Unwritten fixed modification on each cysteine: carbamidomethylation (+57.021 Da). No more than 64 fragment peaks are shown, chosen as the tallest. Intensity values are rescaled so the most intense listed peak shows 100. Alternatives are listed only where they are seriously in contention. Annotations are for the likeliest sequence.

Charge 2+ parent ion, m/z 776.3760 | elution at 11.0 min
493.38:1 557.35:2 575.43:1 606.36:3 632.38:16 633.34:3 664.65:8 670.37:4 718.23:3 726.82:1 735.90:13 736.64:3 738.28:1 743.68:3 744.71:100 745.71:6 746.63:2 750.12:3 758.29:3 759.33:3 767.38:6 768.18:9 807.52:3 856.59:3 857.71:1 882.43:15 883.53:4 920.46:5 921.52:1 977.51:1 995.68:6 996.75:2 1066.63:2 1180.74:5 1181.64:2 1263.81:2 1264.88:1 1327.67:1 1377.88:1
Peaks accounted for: 575.43 y5, 632.38 y6, 882.43 y8, 995.68 y9, 1180.74 y11, 664.65 y12(2+), 670.37 b6, 807.52 b7, 920.46 b8, 1263.81 b12, 633.34 y6 iso1, 883.53 y8 iso1, 921.52 b8 iso1, 996.75 y9 iso1, 1181.64 y11 iso1, 1264.88 b12 iso1
Proposed sequence: SHM[+15.9949]NALHLGSQANR
Probability correct: 0.99
PTMs: oxidation on M3; Chemical formula: C62H102N24O21S; Monoisotopic mass: 1550.7372 Da; Error: +0.2 ppm; Share of listed intensity explained: 32%; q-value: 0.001; Protein match: Glucose-6-phosphate 1-dehydrogenase (G6PD, P11413); Organism: Homo sapiens; Measured neutral mass: 1550.737 Da; Termini: one end was not made by the enzyme

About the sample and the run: The sample material stems from Homo sapiens. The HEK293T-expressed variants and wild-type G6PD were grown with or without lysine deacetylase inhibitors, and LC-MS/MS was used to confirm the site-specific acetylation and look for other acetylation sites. Conditions of this sample: strain: HEK293T; material: Flag-immunopurified G6PD from cells; genotype: G6PD site-specific acetyl-lysine K89; extract: in-gel trypsin digest of G6PD band. Peptides were generated by digestion with trypsin. Which instrument and fragmentation? LTQ Orbitrap and CID. MS2 resolution: low (0.5 m/z tolerance).